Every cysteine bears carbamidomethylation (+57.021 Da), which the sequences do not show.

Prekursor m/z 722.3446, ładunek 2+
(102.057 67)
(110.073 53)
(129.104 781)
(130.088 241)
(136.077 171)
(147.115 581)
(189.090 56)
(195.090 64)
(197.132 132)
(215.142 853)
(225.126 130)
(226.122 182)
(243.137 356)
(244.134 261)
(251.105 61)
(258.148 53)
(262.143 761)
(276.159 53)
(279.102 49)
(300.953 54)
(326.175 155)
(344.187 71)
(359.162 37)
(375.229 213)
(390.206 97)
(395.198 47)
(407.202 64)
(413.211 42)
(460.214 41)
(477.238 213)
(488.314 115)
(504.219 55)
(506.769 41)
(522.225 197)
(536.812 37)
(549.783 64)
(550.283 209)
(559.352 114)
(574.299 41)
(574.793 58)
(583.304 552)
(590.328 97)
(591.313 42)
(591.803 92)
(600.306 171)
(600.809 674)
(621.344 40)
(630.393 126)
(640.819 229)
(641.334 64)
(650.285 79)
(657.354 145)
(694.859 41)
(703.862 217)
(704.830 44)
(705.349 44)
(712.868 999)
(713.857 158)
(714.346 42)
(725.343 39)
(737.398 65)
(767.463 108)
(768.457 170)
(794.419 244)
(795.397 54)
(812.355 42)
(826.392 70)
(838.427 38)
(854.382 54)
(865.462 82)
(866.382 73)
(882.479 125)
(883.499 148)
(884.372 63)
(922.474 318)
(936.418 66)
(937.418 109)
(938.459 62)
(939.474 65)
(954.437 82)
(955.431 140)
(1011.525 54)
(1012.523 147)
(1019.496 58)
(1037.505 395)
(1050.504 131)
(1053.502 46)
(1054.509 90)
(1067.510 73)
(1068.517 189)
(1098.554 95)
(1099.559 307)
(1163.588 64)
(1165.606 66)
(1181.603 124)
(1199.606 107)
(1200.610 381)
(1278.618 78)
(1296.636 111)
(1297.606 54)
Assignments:
y1 +K	147.12
y2 +E	276.16
y3 +N	390.21
y4 +S	477.24
y5 +L	590.33
y6 +F	737.40
y7 +G	794.42
y8 +A	865.46
y9 +G	922.47
y10 +D	1037.51
y11 +K	1165.61
y11++	583.30
y12++ +D	640.82
b2 +YD	279.10
b3 +K	407.20
b4 +D	522.23
b6 +GA	650.29
b8 +GF	854.38
b10 +LS	1054.51
y1-H2O	129.10
y1-NH3	130.09
y2-H2O	258.15
y4-NH3	460.21
y10-H2O	1019.50
y11-H2O++	574.30
y11-NH3++	574.79
b4-H2O	504.22
a2	251.11
internal DKD	359.16
imm. E	102.06
imm. Y	136.08
Rank 1: YDKDGAGFLSNEK
Posterior probability: 0.90
Formula: C63H94N16O23
Calculated monoisotopic mass: 1442.6678 Da
Share of listed intensity explained: 33%
Bonds covered: 12 of 12
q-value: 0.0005
From protein: Cellulose biosynthesis cyclic di-GMP-binding regulatory protein BcsB (RAK27_11115, A0AAW9K010)
Species: Carnobacterium maltaromaticum
Observed mass: 1442.675 Da
Residues the ladder does not order: none
Probable co-eluting peptide: ELTSEDHAALIDK, charge 2, m/z 721.37; its peaks: b2 243.14, y2 262.14, b3 344.19, y3 375.23, y4 488.31, y5 559.35, y6 630.39, b7 812.36, y8 882.48, b9 954.44, y9 1011.53, b10 1067.51, y10 1098.55, y11 1199.61

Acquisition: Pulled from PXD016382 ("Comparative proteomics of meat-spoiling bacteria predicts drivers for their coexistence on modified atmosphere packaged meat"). Sample details: material: bacterial cells; medium: meat simulation medium; time: exponential growth phase. Digestion: trypsin. The instrument was Q Exactive HF-X, and the fragmentation method was HCD.